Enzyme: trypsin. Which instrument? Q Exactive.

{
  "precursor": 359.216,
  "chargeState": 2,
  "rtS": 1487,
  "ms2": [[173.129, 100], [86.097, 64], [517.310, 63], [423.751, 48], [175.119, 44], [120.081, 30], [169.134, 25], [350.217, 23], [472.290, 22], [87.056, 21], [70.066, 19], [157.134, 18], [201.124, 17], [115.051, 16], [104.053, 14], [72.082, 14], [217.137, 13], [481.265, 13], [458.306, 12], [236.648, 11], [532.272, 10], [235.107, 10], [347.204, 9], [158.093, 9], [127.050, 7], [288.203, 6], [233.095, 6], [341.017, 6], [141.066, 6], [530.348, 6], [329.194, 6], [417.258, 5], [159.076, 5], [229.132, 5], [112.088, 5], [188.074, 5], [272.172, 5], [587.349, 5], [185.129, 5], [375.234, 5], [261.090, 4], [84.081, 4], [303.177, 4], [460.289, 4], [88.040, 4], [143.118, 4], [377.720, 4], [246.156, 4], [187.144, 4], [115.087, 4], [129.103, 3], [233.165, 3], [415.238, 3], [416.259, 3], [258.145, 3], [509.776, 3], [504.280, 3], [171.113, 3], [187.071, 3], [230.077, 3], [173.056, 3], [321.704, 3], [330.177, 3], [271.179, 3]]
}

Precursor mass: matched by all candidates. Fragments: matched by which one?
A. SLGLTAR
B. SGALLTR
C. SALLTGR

Selected: A, SLGLTAR. b and y ions with a match: 7 for A, 1 for B and 2 for C.

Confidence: 99%
Matched peaks: y1 175.119; y2 246.156; y3 347.204; y4 460.289; y5 517.310; b2 201.124; b3 258.145; y1-NH3 158.093; y2-NH3 229.132; y3-H2O 329.194; y3-NH3 330.177; a2 173.129; internal LG-CO 143.118; internal LG 171.113; Imm-L/I 86.097; Imm-R-NH3 112.088